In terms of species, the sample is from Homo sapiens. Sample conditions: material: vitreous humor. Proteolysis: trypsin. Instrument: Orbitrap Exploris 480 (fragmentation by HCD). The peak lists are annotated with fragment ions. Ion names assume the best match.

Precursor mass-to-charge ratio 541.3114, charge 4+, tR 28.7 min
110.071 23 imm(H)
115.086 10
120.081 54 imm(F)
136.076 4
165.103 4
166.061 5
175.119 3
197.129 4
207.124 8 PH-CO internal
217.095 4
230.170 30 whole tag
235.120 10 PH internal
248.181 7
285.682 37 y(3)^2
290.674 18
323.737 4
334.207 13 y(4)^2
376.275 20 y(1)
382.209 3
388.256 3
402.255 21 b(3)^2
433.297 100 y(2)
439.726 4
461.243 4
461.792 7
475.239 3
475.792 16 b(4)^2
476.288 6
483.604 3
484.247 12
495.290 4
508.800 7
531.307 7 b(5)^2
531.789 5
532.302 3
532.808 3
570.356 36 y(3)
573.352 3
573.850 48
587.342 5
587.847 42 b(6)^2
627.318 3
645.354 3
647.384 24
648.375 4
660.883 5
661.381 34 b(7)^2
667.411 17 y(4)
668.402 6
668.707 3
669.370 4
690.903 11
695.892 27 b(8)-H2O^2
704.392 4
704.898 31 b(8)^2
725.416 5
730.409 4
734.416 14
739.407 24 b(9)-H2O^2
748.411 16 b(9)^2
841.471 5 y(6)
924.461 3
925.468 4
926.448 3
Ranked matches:
1. (+229.16)-SK(+229.16)EFQ(-17.03)LFSSPHGK(+229.16) - 75%